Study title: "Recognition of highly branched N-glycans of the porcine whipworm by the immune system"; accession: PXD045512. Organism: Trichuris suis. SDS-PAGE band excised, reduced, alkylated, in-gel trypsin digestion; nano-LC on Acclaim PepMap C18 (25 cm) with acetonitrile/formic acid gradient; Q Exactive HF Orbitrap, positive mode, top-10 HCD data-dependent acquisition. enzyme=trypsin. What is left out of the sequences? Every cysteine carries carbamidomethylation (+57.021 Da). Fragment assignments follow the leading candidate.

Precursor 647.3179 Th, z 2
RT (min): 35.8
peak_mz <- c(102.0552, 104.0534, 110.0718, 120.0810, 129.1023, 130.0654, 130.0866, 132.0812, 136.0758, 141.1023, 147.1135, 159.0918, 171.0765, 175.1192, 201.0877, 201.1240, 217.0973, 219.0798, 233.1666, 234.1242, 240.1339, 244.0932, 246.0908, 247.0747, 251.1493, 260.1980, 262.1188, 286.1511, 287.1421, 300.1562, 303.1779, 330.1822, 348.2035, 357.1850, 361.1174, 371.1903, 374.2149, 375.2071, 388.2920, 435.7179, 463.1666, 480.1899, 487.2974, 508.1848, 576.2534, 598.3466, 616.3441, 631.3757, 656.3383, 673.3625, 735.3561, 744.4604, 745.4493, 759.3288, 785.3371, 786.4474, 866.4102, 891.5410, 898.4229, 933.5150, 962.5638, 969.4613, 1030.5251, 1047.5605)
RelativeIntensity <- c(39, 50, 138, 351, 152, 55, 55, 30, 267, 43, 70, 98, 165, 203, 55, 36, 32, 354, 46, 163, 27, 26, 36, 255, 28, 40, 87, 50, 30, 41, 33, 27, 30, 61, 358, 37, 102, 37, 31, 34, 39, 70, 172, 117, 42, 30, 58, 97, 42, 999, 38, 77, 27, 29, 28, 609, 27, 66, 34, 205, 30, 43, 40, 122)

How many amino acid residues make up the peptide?
11 amino acid residues.

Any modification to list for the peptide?
No, none.

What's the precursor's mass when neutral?
1292.621 Da, the result of (m/z minus 1.00728) times 2.

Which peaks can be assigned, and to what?
immonium E 102.0552, immonium M 104.0534, immonium F 120.0810, y1 175.1192, a2 219.0798, internal NF-CO 234.1242, internal MN 246.0908, b2 247.0747, internal NF 262.1188, y2-NH3 286.1511, internal IGE 300.1562, y2 303.1779, y3-NH3 357.1850, b3 361.1174, internal GEIA 371.1903, y3 374.2149, a4 480.1899, y4 487.2974, b4 508.1848, y5 616.3441, y6-NH3 656.3383, y6 673.3625, y7 786.4474, y8 933.5150, y9-NH3 1030.5251, y9 1047.5605

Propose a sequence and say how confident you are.
- DMNFIGEIAQR - 99%

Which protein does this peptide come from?
Aspartyl aminopeptidase (M514_06075, A0A085NKB6), residues 201 to 211 (other genes whose proteins hold it: 1).

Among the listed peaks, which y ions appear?
y1, y2, y3, y4, y5, y6, y7, y8 and y9.

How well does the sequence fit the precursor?
The m/z should be 647.3164 in theory, so the error is +2.3 ppm.